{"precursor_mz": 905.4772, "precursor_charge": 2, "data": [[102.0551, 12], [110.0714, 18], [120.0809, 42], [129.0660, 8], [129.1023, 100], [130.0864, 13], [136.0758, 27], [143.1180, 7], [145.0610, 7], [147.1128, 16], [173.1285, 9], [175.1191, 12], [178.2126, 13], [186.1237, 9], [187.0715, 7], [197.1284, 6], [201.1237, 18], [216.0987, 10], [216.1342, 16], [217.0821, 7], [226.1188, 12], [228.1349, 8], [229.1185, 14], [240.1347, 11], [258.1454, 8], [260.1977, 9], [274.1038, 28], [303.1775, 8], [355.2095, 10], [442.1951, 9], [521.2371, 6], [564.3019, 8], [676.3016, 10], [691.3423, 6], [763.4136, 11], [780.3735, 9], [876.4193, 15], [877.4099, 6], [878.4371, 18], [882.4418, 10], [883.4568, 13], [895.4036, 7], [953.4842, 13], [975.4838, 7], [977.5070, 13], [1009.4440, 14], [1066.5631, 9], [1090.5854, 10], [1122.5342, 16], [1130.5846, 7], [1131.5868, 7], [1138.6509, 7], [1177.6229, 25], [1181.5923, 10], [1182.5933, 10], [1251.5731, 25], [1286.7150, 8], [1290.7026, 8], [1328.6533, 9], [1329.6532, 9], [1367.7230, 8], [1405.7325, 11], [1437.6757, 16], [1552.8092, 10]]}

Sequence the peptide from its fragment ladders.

Neutral precursor mass: 1808.940 Da, from m/z 905.4772 at charge 2+.

y ladder, starting at 19.018 for water plus a proton, read from the C-terminus:
y1 147.1128: +128.0950 = K
y2 260.1977: +113.0849 = L/I
y(n) 763.4136: +503.2159 = a stretch of undetermined residues
y(n) 878.4371: +115.0235 = D
y(n) 977.5070: +99.0699 = V
y(n) 1090.5854: +113.0784 = L/I
y(n) 1177.6229: +87.0375 = S
y(n) 1290.7026: +113.0797 = L/I
y(n) 1405.7325: +115.0299 = D
y(n) 1552.8092: +147.0767 = F
Last y ion to whole peptide (MH+): 257.14 = a gap (could be E + K, or R + T, in either order)

Together the steps give (257.14 Da)FDLSLVD(503.2159 Da)LK, with each open stretch written as its mass. Mass does not tell L from I, so L stands for either.

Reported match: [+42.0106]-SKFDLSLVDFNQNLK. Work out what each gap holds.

[+42.0106]-SK weighs 257.138, for the gap of 257.14.
FNQN weighs 503.213, for the gap of 503.2159.
Calculated mass 1808.931 Da; observed 1808.940 Da.

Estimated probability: 0.99
Marked peaks: 102.06 a1 | 120.08 immonium F | 129.10 y1-H2O | 130.09 y1-NH3 | 147.11 y1 | 240.13 b2-H2O | 258.15 b2 | 260.20 y2 | 763.41 y6 | 878.44 y7 | 977.51 y8 | 1090.59 y9 | 1177.62 y10 | 1290.70 y11 | 1405.73 y12 | 1552.81 y13